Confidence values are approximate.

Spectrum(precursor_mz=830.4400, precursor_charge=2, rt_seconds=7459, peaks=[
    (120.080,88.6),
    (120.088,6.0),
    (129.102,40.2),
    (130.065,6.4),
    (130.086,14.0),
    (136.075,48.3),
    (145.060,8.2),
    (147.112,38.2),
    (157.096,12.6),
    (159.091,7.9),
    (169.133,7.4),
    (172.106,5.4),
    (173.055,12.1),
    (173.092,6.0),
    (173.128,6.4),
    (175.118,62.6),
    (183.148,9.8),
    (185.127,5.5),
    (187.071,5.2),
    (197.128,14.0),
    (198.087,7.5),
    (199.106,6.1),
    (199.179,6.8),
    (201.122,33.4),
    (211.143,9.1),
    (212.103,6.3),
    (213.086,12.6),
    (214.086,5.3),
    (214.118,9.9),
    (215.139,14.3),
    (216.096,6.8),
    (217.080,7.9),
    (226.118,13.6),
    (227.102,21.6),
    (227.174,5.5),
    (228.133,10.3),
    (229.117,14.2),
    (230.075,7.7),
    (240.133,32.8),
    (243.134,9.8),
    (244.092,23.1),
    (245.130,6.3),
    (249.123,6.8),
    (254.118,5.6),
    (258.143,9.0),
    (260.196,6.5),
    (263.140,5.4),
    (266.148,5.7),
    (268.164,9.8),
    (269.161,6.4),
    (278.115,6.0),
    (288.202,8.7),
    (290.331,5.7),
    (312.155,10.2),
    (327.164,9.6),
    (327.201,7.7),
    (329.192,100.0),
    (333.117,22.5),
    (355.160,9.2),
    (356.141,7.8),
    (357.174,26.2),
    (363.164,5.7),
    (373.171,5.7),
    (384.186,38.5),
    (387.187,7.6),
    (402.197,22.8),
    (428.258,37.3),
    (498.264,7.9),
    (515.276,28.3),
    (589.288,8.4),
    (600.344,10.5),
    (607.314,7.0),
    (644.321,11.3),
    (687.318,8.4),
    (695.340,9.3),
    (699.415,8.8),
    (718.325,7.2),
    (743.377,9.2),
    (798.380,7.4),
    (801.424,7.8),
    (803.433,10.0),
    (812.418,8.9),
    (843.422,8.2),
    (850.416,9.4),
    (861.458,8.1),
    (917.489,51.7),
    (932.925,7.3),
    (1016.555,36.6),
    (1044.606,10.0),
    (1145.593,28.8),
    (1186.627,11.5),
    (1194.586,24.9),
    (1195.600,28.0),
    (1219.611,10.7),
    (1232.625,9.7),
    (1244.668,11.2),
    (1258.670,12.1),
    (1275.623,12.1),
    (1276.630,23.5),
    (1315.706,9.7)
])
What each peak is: y1 (175.118), y3 (329.192), y4 (428.258), y6 (600.344), y7 (699.415), y9 (917.489), y10 (1016.555), y11 (1145.593), y12 (1258.670), y13 (1315.706), b1 (145.060), b2 (258.143), b4 (402.197), b5 (515.276), b6 (644.321), b12 (1232.625), b2-H2O (240.133), b3-H2O (327.164), b4-H2O (384.186), b8-H2O (812.418), int. AVP (268.164), int. SGLE (387.187)
Possible peptides:
- (+43.01)-TLSGLEVSMVTAVPGR	near certain
Modifications: carbamylation on the N-terminus
Calculated monoisotopic mass: 1658.8662 Da
Explained intensity: 36%
From protein: Glutathione reductase, mitochondrial (GSR, P00390)

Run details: The sample originates from Homo sapiens. Experimental condition: run type: fraction series; strain: HEK293; material: cells; dose: 1 mg peptide; fraction: 01. Digested with trypsin. For these spectra the fragmentation method was HCD.